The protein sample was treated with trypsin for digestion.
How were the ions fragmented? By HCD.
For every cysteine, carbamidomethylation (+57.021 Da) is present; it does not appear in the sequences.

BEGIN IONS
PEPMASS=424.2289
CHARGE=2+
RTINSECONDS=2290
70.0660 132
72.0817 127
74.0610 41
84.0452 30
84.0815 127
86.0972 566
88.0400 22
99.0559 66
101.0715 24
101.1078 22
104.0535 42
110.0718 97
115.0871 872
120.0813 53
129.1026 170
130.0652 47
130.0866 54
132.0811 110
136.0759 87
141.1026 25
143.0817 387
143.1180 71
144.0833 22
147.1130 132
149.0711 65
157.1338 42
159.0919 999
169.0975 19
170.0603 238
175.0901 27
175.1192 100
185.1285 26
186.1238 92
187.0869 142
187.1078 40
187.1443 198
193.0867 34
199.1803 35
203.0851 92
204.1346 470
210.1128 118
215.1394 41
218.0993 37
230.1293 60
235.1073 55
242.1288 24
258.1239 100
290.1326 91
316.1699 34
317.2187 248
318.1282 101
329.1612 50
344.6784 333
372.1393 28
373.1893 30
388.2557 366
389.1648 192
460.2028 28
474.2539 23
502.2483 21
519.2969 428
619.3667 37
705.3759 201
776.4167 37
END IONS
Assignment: AAWMALGK [near certain]
Modifications: none | Elemental formula: C39H62N10O9S | Error: +1.2 ppm | Intensity explained: 75% | Backbone bonds with an ion: 7 of 7 | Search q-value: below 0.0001 | Neutral mass: 846.443 Da
Marked peaks:
* 147.1130 = y1
* 204.1346 = y2
* 317.2187 = y3
* 388.2557 = y4
* 519.2969 = y5
* 705.3759 = y6
* 776.4167 = y7
* 143.0817 = b2
* 329.1612 = b3
* 460.2028 = b4
* 129.1026 = y1-H2O
* 130.0866 = y1-NH3
* 186.1238 = y2-H2O
* 187.1078 = y2-NH3
* 344.6784 = y6-NH3++
* 115.0871 = a2
* 157.1338 = int AL-CO
* 175.0901 = int MA-CO
* 185.1285 = int AL
* 203.0851 = int MA
* 230.1293 = int AW-CO
* 258.1239 = int AW
* 290.1326 = int WM-CO
* 316.1699 = int MAL
* 318.1282 = int WM
* 373.1893 = int MALG
* 389.1648 = int AWM
* 502.2483 = int WMAL
* 84.0815 = imm. K-NH3
* 86.0972 = imm. L/I
* 101.1078 = imm. K
* 104.0535 = imm. M
* 159.0919 = imm. W
* 144.0833 = b2 isotope